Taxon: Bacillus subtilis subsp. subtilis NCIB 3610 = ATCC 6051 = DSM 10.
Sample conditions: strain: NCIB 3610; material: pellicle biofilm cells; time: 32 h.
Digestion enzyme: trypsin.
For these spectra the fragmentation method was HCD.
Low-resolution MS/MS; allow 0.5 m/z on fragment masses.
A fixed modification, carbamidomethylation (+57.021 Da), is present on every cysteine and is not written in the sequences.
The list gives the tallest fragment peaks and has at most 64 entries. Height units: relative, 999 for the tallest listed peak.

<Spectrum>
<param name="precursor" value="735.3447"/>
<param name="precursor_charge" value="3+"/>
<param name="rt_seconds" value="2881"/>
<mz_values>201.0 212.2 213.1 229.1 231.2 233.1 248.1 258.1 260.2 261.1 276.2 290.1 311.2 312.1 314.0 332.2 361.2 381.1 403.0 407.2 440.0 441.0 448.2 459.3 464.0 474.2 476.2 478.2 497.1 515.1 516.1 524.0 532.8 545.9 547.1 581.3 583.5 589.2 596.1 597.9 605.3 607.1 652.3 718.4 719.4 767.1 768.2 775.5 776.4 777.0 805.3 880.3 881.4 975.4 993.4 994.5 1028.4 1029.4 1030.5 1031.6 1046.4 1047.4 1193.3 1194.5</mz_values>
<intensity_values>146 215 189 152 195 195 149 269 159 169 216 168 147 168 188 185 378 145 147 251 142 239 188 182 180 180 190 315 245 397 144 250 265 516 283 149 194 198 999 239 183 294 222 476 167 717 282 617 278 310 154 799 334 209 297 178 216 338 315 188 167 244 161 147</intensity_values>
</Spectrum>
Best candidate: YYHNNLTGTFILCEAMEK
Confidence in the match: confident
Competing matches: none close
Mods: only the fixed ones; Elemental formula: C98H146N24O30S2; Monoisotopic mass: 2203.0078 Da; Error: +2.0 ppm; Explained intensity: 34%; Backbone bonds with an ion: 11 of 17; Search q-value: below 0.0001; Protein match: UDP-glucose 4-epimerase (galE, P55180); Position in protein: 96-113; Protein's organism: Bacillus subtilis
Fragment assignments: 258.1 -> y2-H2O, 276.2 -> y2, 403.0 -> b6(2+), 407.2 -> y3, 464.0 -> b3, 478.2 -> y4, 532.8 -> b9(2+), 589.2 -> y5-H2O, 607.1 -> y5, 767.1 -> y6, 768.2 -> y6+i, 805.3 -> b6, 880.3 -> y7, 881.4 -> y7+i, 975.4 -> y8-H2O, 993.4 -> y8, 994.5 -> y8+i, 1029.4 -> b17(2+), 1046.4 -> b9-H2O